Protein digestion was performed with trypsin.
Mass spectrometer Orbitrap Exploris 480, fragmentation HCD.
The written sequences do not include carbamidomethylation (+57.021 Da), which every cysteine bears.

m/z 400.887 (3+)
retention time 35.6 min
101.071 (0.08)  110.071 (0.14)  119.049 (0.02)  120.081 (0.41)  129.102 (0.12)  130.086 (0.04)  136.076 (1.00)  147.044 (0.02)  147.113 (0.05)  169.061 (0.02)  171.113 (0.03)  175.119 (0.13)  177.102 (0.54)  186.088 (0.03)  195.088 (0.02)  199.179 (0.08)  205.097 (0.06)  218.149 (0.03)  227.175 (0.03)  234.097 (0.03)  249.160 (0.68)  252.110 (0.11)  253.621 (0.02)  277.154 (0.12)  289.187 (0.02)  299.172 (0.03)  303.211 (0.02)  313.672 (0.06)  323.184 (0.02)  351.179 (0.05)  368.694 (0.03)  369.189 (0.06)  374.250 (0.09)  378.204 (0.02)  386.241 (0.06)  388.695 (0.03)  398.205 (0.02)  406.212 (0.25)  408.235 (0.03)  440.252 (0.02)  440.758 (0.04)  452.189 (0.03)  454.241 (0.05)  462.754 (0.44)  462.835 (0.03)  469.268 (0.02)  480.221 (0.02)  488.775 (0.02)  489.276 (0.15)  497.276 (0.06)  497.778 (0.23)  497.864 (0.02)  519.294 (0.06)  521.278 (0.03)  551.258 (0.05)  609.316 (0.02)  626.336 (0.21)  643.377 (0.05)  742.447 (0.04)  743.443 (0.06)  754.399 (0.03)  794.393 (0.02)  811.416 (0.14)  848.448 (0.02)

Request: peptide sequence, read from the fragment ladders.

The 3+ precursor at m/z 400.887 corresponds to a neutral mass of 1199.639 Da.

Beginning at water plus a proton (19.018), read the y ions from the C-terminus:
y1 175.119: +156.101 = R
y2 303.211: +128.092 = K
y3 374.250: +71.039 = A
y4 489.276: +115.026 = D
y5 626.336: +137.060 = H
y6 754.399: +128.063 = Q
y7 811.416: +57.017 = G
From the last y ion to the intact peptide (MH+): 389.23 = an unresolved gap

What the steps support is <389.23>GQHDAKR; they leave the rest open.

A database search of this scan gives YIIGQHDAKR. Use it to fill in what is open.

389.23 = YII (calculated 389.231)
The whole peptide comes to 1199.641 Da, against 1199.639 measured.

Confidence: 0.99
Marked peaks: 101.071 = immonium Q | 110.071 = immonium H | 136.076 = immonium Y | 171.113 = internal IG | 175.119 = y1 | 186.088 = internal GQ | 199.179 = internal II-CO | 227.175 = internal II | 249.160 = a2 | 277.154 = b2 | 299.172 = internal IGQ | 303.211 = y2 | 313.672 = y5(2+) | 368.694 = y6-H2O(2+) | 369.189 = y6-NH3(2+) | 374.250 = y3 | 406.212 = y7(2+) | 452.189 = internal QHDA | 454.241 = y8-NH3(2+) | 462.754 = y8(2+) | 489.276 = y4 | 519.294 = y9(2+) | 609.316 = y5-NH3 | 626.336 = y5 | 754.399 = y6 | 794.393 = y7-NH3 | 811.416 = y7